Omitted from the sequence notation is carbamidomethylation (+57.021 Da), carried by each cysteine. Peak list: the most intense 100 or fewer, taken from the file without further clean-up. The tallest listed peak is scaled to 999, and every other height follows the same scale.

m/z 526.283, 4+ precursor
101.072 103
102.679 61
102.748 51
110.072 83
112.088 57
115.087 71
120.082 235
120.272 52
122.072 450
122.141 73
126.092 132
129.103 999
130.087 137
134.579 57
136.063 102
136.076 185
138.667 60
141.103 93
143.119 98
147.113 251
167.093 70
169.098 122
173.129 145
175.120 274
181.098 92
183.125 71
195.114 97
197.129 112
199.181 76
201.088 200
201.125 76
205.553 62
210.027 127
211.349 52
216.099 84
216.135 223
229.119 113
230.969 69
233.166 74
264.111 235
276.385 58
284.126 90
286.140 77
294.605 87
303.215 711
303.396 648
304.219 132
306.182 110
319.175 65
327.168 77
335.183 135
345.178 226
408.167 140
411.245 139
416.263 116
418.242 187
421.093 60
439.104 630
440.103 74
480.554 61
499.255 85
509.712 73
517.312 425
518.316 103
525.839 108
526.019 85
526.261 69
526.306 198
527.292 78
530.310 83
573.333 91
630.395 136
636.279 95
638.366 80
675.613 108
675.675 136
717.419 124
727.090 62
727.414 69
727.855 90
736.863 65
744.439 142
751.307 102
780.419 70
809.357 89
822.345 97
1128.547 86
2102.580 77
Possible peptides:
* SKEPTQDRPFATNIVDKR (99%)
Molecular formula: C90H148N28O30; Monoisotopic mass: 2101.0916 Da; Matched intensity: 27%; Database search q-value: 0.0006; Protein match: Nitrilase and fragile histidine triad fusion protein NitFhit (NitFhit, O76464); Location: 309-326; Residues the ladder does not order: S1-K2, P4-T5, Q6-F10, A11-T12
Annotation: 175.120 y1+ | 303.215 y2+ | 418.242 y3+ | 517.312 y4+ | 630.395 y5+ | 744.439 y6+ | 306.182 y8+++ | 780.419 y13++ | 216.135 b2+ | 345.178 b3+ | 736.863 b13++ | 727.414 y6-NH3+ | 327.168 b3-H2O+ | 727.855 b13-H2O++ | 101.072 imm Q | 112.088 imm R-NH3 | 120.082 imm F | 304.219 y2+ M+1 | 518.316 y4+ M+1

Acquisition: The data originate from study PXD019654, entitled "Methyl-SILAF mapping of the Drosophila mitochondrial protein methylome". Material from Drosophila melanogaster was analysed. Proteolysis was carried out with trypsin. The experiment used HCD for fragmentation.